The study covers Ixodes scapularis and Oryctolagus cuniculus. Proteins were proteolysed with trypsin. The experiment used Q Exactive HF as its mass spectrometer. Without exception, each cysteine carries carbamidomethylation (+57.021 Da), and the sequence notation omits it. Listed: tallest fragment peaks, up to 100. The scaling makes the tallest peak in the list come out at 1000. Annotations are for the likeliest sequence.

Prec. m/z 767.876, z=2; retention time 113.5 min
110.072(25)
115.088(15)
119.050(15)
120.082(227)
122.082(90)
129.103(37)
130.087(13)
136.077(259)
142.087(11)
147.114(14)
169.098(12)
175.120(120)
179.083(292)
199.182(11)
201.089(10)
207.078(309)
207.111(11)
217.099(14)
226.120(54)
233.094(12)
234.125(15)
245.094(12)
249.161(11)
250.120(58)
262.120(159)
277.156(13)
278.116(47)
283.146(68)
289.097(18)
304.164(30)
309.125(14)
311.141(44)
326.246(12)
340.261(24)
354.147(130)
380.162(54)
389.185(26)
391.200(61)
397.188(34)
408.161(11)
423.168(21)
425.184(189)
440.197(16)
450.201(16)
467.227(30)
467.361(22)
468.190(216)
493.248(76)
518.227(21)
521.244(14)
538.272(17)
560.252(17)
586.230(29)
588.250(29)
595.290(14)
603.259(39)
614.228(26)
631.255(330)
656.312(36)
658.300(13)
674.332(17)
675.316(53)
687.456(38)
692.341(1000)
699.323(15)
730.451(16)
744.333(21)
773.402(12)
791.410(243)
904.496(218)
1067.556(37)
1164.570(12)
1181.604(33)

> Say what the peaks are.
  120.082 immonium F
  136.077 immonium Y
  175.120 y1+
  179.083 a1+
  207.078 b1+
  226.120 internal PQ
  234.125 internal FN-CO
  249.161 internal YL-CO
  250.120 internal NY-CO
  262.120 internal FN
  277.156 internal YL
  278.116 internal NY
  304.164 y2+
  354.147 b2+
  389.185 internal PQY
  391.200 internal NYL
  425.184 internal FNY
  440.197 a3+
  450.201 y3-NH3+
  467.227 y3+
  468.190 b3+
  518.227 internal PQYE
  538.272 internal FNYL
  595.290 y4+
  603.259 a4+
  614.228 b4-NH3+
  631.255 b4+
  674.332 y5-H2O+
  675.316 y5-NH3+
  692.341 y5+
  744.333 b5+
  773.402 y6-H2O+
  791.410 y6+
  904.496 y7+
  1067.556 y8+
  1164.570 y9-NH3+
  1181.604 y9+

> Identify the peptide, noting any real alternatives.
[Carbamyl]-YFNYLVPQYER, highly likely

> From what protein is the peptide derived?
Putative vitellogenin-1 (A0A4D5RGV6, Ixodes scapularis), residues 522 to 532 (other genes whose proteins hold it: 2).

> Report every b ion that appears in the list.
b1, b2, b3, b4 and b5.